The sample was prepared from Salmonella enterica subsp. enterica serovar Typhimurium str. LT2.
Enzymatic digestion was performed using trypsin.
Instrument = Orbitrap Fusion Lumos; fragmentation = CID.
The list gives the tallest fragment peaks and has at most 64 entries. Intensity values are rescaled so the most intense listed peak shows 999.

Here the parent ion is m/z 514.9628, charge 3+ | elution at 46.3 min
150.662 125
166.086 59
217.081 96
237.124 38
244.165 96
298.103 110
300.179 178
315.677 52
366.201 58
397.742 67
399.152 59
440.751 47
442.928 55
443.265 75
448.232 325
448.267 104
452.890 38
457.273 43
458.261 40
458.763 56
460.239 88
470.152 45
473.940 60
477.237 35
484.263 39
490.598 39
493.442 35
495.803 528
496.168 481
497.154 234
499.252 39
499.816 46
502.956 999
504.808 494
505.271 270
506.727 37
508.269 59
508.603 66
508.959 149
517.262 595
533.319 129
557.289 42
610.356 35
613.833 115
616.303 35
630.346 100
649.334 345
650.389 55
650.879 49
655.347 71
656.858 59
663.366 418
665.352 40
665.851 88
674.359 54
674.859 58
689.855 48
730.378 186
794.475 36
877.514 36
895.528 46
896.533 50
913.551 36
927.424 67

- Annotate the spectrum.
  {"y2": 244.17, "y6²⁺": 315.68, "y7²⁺": 366.20, "b8-H2O²⁺": 397.74, "b9-H2O²⁺": 448.27, "b9²⁺": 457.27, "y9²⁺": 458.26, "y4": 460.24, "y5-H2O": 499.25, "b10-H2O²⁺": 504.81, "precursor-H2O³⁺": 508.96, "y5": 517.26, "b11-H2O²⁺": 533.32, "b6-H2O": 610.36, "y6": 630.35, "y13²⁺": 650.88, "b8-H2O": 794.48, "b9-H2O": 895.53, "b9-H2O iso1": 896.53}

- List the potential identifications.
  EIGKTVLATLGSEPK
Estimated probability: 0.99

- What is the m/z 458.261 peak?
  The peak at m/z 458.261 is y9²⁺: the last 9 residues (LATLGSEPK), charge 2+.

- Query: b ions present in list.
  b9.

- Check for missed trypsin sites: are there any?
  1, on the C-terminal side of K4.

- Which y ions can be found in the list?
  y2, y4, y5, y6, y7, y9 and y13.